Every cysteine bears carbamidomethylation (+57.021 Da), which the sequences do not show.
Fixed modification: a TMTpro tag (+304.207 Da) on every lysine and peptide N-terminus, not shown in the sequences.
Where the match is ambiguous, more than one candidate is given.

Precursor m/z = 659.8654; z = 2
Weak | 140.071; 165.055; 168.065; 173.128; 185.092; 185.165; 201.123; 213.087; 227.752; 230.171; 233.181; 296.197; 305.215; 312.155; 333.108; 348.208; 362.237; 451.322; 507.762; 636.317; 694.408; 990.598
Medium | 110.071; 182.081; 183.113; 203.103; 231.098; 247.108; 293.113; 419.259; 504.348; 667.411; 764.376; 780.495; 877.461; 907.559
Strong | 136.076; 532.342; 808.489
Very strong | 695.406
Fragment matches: 182.081 y1 +Y; 362.237 b1 +G; 419.259 b2 +G; 532.342 b3 +L; 695.406 b4 +Y; 808.489 b5 +I; 907.559 b6 +V; 293.113 y2-H2O; 990.598 b7-H2O; 504.348 a3; 667.411 a4; 780.495 a5; 173.128 int. VT-CO; 183.113 int. VT-H2O; 201.123 int. VT; 203.103 int. TE-CO; 213.087 int. TE-H2O; 231.098 int. TE; 136.076 imm Y; 305.215 whole tag
Candidates, best first:
1) GGLYIVTEY | firm
Monoisotopic mass: 1317.7141 Da; Cleavages seen: 7 of 8; Termini: one end was not made by the enzyme; Order taken from the database: T7-E8

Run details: Species sampled: Homo sapiens. Experimental condition: material: cells. Digestion was done with trypsin. Ion dissociation was performed by HCD.